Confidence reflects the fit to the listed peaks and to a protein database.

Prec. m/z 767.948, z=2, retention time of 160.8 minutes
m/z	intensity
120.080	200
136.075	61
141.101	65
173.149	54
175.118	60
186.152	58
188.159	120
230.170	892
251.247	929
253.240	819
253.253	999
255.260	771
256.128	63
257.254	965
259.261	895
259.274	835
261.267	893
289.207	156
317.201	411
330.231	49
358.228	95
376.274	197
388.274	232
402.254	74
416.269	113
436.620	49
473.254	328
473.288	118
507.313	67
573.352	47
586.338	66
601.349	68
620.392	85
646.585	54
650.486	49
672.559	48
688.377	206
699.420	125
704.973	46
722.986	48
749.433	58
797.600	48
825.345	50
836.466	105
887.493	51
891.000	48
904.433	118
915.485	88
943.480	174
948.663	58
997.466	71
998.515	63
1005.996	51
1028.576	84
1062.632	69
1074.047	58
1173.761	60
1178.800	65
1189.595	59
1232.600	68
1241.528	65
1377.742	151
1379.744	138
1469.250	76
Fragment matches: 376.274 y(1), 507.313 y(2), 620.392 y(3), 749.433 y(4), 836.466 y(5), 1062.632 y(7), 358.228 b(1), 473.254 b(2), 586.338 b(3), 699.420 b(4), 915.485 b(6), 1028.576 b(7), 330.231 a(1), 887.493 a(6), 230.170 cleaved tag
Rank 1: [TMT6plex]-QDILSELMK[TMT6plex] (0.90)
PTMs: a TMT 6/10/11-plex tag on the N-terminus and a TMT 6/10/11-plex tag on K9; Chemical formula: C62[13C]8H121N13[15N]2O20S; Explained intensity: 18%; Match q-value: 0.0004; Protein: Calcium binding protein 39 (MGAL_10B079328, A0A8B6E768); Neutral mass: 1533.881 Da

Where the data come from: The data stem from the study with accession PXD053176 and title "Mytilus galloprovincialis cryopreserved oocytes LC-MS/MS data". Species: Mytilus galloprovincialis. The protein sample was treated with trypsin for digestion. MS/MS acquired on LTQ Orbitrap Elite.